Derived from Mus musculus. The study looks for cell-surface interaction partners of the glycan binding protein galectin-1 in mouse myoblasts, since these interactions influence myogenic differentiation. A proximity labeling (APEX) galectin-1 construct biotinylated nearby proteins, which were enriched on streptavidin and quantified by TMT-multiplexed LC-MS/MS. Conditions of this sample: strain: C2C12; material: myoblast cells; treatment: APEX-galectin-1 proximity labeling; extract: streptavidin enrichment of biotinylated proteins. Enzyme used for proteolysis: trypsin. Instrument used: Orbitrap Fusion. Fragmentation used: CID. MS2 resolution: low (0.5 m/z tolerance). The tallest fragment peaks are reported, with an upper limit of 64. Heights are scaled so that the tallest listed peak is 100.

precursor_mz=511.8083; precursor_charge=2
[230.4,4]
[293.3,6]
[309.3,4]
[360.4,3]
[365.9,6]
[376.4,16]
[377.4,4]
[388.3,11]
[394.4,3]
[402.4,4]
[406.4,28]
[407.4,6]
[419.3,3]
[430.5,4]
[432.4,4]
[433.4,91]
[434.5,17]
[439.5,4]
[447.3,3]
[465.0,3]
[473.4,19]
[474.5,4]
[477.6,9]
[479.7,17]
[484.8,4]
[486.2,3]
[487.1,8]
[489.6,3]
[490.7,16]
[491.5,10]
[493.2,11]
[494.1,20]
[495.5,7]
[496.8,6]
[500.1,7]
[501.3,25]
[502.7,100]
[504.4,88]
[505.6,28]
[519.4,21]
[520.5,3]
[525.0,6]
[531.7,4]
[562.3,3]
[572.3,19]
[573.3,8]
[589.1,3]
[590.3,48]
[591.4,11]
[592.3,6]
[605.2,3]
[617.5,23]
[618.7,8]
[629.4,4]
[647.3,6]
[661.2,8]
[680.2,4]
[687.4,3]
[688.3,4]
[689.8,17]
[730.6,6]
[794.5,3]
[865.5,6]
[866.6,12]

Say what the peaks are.
- b2, 293.3
- y1, 376.4
- y1 iso1, 377.4
- b3-H2O, 388.3
- b3, 406.4
- b3 iso1, 407.4
- y2, 433.4
- y2 iso1, 434.5
- b4-H2O, 501.3
- precursor-H2O^2, 502.7
- y3, 504.4
- b4, 519.4
- b4 iso1, 520.5
- b5-H2O, 572.3
- b5-H2O iso1, 573.3
- b5, 590.3
- b5 iso1, 591.4
- y4, 617.5
- y4 iso1, 618.7
- b6-H2O, 629.4
- b6, 647.3
- y5, 730.6

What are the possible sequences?
EYLIAGK(tmt)
Assignment confidence: almost certain
Runners-up: -

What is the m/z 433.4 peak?
The ion y2 gives the peak at m/z 433.4; it corresponds to the last 2 residues (GK), charge 1+.

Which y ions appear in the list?
y1, y2, y3, y4 and y5.

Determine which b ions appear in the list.
b2, b3, b4, b5 and b6.